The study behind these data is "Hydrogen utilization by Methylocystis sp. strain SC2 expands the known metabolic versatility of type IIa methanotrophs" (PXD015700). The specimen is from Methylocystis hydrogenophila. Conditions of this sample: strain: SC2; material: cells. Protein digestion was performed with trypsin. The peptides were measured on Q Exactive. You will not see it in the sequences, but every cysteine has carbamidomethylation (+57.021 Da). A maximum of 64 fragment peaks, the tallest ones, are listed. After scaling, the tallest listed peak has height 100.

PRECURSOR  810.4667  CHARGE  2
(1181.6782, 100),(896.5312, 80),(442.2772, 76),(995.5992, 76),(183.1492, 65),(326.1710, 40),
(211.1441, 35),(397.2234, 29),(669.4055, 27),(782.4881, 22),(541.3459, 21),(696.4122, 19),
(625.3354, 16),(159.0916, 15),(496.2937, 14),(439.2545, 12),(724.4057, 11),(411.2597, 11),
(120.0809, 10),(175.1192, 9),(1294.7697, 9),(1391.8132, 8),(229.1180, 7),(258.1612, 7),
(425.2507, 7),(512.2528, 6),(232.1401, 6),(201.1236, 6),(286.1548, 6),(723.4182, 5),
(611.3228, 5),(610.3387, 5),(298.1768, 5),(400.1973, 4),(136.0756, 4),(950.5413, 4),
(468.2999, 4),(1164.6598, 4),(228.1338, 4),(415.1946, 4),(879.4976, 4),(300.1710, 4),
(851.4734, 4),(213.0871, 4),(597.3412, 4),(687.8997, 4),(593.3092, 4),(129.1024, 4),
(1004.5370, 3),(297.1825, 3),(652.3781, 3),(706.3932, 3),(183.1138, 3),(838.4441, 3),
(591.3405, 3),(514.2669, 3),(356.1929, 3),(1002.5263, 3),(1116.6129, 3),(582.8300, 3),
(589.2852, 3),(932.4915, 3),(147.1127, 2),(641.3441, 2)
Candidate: LDPIWVNLQVPLGR
Confidence: confident, 99%
Modifications: none
Molecular formula: C76H122N20O19
Calculated monoisotopic mass: 1618.9195 Da
Matched intensity: 92%
Backbone bonds with an ion: 11 of 13
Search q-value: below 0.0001
Measured neutral mass: 1618.919 Da
Order taken from the database: L1-D2, P11-L12
Assigned peaks: 159.0916 (immonium W); 175.1192 (y1); 183.1492 (int. PI-28); 201.1236 (a2); 211.1441 (int. PI); 213.0871 (int. DP); 228.1338 (int. NL); 229.1180 (b2); 232.1401 (y2); 258.1612 (int. WV-28); 286.1548 (int. WV); 298.1768 (a3); 300.1710 (int. IW); 326.1710 (b3); 356.1929 (int. NLQ); 397.2234 (int. PIW); 400.1973 (int. WVN); 411.2597 (a4); 425.2507 (y4-17); 439.2545 (b4); 442.2772 (y4); 496.2937 (int. PIWV); 512.2528 (int. DPIW); 541.3459 (y5); 582.8300 (y10-17^2+); 591.3405 (y10^2+); 597.3412 (a5); 610.3387 (int. PIWVN); 625.3354 (b5); 652.3781 (y6-17); 669.4055 (y6); 687.8997 (y12-17^2+); 696.4122 (y12^2+); 706.3932 (b6-18); 723.4182 (int. PIWVNL); 724.4057 (b6); 782.4881 (y7); 838.4441 (b7); 879.4976 (y8-17); 896.5312 (y8); 995.5992 (y9); 1164.6598 (y10-17); 1181.6782 (y10); 1294.7697 (y11); 1391.8132 (y12)